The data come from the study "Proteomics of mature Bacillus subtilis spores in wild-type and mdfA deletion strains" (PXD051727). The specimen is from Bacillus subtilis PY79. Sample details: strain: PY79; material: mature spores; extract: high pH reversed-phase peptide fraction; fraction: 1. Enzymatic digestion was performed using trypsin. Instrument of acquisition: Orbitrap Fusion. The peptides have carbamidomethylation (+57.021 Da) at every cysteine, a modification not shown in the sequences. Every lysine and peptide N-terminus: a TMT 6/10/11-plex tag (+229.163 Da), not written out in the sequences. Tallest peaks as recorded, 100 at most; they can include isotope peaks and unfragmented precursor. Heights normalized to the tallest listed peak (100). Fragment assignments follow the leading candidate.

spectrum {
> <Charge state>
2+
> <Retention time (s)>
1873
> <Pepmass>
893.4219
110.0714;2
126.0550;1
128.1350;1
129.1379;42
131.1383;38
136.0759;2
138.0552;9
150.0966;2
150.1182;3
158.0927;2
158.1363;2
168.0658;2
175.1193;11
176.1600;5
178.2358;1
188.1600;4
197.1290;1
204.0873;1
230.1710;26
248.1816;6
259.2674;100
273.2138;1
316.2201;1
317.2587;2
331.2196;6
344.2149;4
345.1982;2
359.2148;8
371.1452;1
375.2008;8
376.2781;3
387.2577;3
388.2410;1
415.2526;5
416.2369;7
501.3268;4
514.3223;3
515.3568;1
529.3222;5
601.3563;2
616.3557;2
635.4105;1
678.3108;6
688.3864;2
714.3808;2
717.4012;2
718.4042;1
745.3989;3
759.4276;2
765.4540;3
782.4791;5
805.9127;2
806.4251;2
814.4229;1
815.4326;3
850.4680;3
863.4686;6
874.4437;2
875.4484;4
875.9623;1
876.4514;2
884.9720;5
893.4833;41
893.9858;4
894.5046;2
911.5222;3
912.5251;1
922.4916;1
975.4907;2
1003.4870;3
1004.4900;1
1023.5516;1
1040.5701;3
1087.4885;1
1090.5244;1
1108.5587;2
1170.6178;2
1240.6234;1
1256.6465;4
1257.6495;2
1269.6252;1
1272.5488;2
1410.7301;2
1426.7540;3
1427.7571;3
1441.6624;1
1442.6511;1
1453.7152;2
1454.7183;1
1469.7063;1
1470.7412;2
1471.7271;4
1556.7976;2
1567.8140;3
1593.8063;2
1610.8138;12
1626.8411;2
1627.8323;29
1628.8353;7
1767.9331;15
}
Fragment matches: 175.1193 y1 | 375.2008 y3 | 678.3108 y6 | 1272.5488 y12 | 344.2149 b1 | 415.2526 b2 | 514.3223 b3 | 601.3563 b4 | 688.3864 b5 | 759.4276 b6 | 922.4916 b7 | 1108.5587 b9 | 158.0927 y1-NH3 | 316.2201 a1 | 387.2577 a2 | 136.0759 immonium Y | 230.1710 tag ion | 128.1350 reporter | 129.1379 reporter | 131.1383 reporter
Possible identities:
1. NAVSSAYAN[Deamidated]STDAER (prob. 90%)
Mods: deamidation on N9
Molecular formula: C70[13C]4H117N20[15N]O30
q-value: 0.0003
Protein match: Uncharacterized protein YizC (yizC, C0H3Y5)
Protein's organism: Bacillus subtilis
Measured neutral mass: 1784.829 Da